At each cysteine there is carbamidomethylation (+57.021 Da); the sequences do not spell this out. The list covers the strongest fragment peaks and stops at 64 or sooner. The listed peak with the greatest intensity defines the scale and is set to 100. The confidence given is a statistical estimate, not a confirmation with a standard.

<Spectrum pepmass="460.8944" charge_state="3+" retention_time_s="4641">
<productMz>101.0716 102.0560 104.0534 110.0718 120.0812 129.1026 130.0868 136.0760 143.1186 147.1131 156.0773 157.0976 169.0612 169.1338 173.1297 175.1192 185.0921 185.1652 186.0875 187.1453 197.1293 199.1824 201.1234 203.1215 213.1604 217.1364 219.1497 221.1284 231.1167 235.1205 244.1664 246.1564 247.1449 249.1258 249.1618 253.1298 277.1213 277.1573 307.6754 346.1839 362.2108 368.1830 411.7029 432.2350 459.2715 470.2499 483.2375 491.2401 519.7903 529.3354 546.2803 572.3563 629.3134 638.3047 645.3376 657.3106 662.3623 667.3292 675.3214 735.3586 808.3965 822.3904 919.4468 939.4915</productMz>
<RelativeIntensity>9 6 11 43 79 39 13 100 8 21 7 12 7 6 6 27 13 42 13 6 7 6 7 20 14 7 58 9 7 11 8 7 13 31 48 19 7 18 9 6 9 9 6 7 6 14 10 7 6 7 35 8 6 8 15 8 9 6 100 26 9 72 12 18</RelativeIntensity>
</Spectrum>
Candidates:
* YLGQPSPFTHPH	99%
Modifications: none
Formula: C65H89N17O17
Calculated mass: 1379.6622 Da
Cleavages seen: 8 of 11
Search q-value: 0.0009
Order taken from the database: Y1-L2, G3-Q4, T9-H10
Assigned peaks: 156.0773 y1 +H; 253.1298 y2 +P; 491.2401 y4 +TH; 638.3047 y5 +F; 735.3586 y6 +P; 368.1830 y6^2+; 822.3904 y7 +S; 411.7029 y7^2+; 919.4468 y8 +P; 277.1573 b2 +YL; 235.1205 y2-H2O; 249.1618 a2; 483.2375 internal-PFTH; 101.0716 imm(Q); 110.0718 imm(H); 120.0812 imm(F); 136.0760 imm(Y)

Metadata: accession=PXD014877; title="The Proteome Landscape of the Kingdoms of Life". Sample conditions: organism: Gallus gallus; fraction: high-pH fraction 7. Proteins were subjected to digestion with trypsin. Spectra were recorded on Q Exactive using HCD fragmentation.